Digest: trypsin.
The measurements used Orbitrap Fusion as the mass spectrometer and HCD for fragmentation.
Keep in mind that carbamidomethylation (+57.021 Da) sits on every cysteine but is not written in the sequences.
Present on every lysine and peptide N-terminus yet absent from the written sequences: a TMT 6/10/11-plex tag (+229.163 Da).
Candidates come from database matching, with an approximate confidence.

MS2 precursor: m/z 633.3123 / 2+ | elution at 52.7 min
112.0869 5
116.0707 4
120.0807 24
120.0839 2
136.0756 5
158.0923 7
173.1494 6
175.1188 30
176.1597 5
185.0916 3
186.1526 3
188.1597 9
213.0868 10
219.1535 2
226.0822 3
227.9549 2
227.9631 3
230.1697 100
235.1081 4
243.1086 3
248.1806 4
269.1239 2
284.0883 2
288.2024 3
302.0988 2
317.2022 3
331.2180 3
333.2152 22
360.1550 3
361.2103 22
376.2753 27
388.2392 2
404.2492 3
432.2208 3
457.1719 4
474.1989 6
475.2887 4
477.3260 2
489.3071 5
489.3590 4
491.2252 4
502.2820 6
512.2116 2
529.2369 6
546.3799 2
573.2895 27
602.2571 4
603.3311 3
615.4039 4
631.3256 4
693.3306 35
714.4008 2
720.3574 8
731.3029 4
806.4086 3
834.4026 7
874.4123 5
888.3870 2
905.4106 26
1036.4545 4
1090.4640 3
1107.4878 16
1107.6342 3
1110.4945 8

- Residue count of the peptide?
  A total of 8 residues.

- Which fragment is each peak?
  y1 +R 175.1188; y3 +QE 432.2208; y5 +FN 693.3306; y7 +PD 905.4106; b1 +M 361.2103; b3 +PD 573.2895; b4 +F 720.3574; b5 +N 834.4026; y1-NH3 158.0923; y4-NH3 529.2369; y7-NH3 888.3870; a1 333.2152; a5 806.4086; internal PD-CO 185.0916; internal PD 213.0868; internal NQ 243.1086; internal PDF 360.1550; internal PDFN 474.1989; internal PDFNQ 602.2571; internal PDFNQE 731.3029; imm R-NH3 112.0869; imm F 120.0807; tag ion 230.1697

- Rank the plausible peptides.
  #1 MPDFNQER (prob. 98%)

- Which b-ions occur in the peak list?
  b1, b3, b4 and b5.

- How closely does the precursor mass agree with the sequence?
  Error in ppm: +2.2 (calculated m/z 633.3109).

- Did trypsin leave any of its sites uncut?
  It has none.

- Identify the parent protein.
  Protein no-on-transient A (nonA, Q04047), residues 473 to 480 (shared; other genes: 1).